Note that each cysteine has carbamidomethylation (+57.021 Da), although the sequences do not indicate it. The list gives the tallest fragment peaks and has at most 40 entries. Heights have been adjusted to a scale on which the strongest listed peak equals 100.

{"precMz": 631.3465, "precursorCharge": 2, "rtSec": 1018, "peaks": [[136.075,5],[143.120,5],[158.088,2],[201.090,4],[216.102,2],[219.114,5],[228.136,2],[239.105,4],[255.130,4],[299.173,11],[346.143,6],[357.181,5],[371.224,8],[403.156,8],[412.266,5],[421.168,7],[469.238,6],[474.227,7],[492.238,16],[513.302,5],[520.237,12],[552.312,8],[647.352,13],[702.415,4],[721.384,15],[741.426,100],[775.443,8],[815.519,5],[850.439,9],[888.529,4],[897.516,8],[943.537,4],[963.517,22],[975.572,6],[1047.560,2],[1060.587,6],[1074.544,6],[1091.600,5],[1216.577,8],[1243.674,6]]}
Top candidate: SAQSLKPLFDR - 99%
Mods: none | Share of listed intensity explained: 15% | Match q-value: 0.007 | Order taken from the database: S1-A2, P7-R11
Annotation: 299.173 b6-H2O^2+, 469.238 b5-H2O, 552.312 y9^2+, 647.352 y5, 775.443 y6, 888.529 y7, 975.572 y8
Likely co-fragmented peptide: EAYGVPPSITAR/2 at m/z 630.83, with 421.168 b4, 520.237 b5, 741.426 y7, 897.516 y9

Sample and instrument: Conditions of this sample: organism: Schwanniomyces etchellsii; strain: CECT 11406; material: yeast cells. For digestion, trypsin was used. Instrument | TripleTOF 6600+.